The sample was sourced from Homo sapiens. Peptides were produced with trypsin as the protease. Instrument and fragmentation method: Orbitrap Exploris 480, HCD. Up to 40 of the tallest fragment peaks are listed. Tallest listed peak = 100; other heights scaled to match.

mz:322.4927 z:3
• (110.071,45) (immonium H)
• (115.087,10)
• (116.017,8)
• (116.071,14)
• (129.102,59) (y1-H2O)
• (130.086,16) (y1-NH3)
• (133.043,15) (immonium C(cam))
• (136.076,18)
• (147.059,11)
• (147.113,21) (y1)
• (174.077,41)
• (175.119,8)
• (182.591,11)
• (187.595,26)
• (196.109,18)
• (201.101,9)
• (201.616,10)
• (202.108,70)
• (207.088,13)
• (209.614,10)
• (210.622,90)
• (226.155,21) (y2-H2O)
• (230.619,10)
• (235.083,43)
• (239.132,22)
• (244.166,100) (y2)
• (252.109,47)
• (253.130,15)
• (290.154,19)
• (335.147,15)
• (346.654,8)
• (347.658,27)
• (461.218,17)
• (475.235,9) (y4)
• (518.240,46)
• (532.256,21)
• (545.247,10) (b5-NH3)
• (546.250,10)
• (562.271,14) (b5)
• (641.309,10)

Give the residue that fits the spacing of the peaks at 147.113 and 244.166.
A gap of 97.053 fits proline (P), residue mass 97.053.

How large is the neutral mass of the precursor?
Mass (neutral) 964.456 Da, computed as (m/z − 1.00728) × 3.

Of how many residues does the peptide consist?
8 residues long.

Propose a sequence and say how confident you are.
* QPHQAC[+57.0215]PK (99%)

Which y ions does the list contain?
y1, y2 and y4.

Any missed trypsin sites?
No site was missed.